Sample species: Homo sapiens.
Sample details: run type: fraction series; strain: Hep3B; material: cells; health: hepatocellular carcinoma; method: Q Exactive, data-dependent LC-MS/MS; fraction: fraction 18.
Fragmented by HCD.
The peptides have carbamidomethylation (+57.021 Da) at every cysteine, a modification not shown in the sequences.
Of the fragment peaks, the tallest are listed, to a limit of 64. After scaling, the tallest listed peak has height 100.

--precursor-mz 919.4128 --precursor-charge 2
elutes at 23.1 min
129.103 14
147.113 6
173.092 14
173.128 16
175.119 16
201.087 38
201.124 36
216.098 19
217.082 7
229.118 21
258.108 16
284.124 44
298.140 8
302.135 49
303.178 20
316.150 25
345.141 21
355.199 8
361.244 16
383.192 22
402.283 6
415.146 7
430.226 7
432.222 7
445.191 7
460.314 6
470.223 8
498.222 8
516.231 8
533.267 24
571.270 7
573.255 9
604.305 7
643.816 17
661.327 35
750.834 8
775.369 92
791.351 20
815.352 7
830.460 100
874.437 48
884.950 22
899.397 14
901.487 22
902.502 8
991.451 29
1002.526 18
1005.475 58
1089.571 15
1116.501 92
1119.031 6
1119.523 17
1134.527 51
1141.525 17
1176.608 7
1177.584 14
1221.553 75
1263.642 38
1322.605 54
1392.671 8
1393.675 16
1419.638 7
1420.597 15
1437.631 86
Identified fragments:
173.09	a2
173.13	int TV-28
175.12	y1
201.09	b2
201.12	int TV
217.08	int DT
258.11	int EQ
284.12	b3-18
302.14	b3
303.18	y2
383.19	b4-18
432.22	y3
445.19	int ETVD
498.22	b5-18
516.23	b5
533.27	y4
604.31	y5
661.33	y6
775.37	y7
874.44	y8
1005.48	y9
1116.50	y10-18
1134.53	y10
1221.55	y11
1322.61	y12
1420.60	y13-17
1437.63	y13
Potential peptides:
1) AETVDTSEMVNGATEQR (0.99)
PTMs: none
Elemental formula: C72H120N22O32S
Theoretical neutral mass: 1836.8160 Da
Error: -2.7 ppm
Share of listed intensity explained: 61%
Bond coverage: 15 of 16
Residues whose order the peaks leave open: A1-E2
Apparently also in the isolation window: DLSQESSSTAPGSEVTIK, charge 2, m/z 918.45; its peaks: y1 147.11, b2 229.12, b3 316.15, y3 361.24, y4 460.31, b5 573.26, y8 830.46, y12 1176.61, y13 1263.64